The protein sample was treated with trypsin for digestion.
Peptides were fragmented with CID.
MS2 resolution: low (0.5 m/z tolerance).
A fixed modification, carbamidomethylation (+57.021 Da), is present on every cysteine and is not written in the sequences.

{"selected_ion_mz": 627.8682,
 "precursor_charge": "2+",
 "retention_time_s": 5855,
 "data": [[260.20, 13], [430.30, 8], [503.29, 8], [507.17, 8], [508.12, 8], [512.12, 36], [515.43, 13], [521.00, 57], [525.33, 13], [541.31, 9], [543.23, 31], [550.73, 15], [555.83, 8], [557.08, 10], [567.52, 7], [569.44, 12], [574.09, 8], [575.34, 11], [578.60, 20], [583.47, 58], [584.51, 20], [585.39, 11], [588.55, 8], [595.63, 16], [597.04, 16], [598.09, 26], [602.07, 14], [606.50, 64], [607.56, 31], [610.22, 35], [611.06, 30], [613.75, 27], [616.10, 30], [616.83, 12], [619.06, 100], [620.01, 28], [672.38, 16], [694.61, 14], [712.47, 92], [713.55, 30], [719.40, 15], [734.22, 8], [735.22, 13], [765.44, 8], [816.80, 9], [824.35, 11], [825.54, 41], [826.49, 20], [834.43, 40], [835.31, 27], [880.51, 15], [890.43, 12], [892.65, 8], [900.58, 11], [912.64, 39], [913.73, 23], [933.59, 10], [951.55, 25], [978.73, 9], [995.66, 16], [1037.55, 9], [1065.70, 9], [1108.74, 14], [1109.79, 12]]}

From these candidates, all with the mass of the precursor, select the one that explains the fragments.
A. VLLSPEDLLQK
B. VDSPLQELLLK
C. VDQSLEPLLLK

(C)
The b and y ion matches total 3 for A, 6 for B and 12 for C.

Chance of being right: 0.99
Peak assignments: parent-H2O^2 = 619.06; y6 = 712.47; y5 = 583.47; y9^2 = 521.00; y7 = 825.54; y8 = 912.64; b5 = 543.23; y6 M+1 = 713.55; y8 M+1 = 913.73; y10^2 = 578.60; y5 M+1 = 584.51; y7 M+1 = 826.49; b9 = 995.66; b6 = 672.38; b10 = 1108.74; b5-H2O = 525.33; y2 = 260.20; b10 M+1 = 1109.79; b4 = 430.30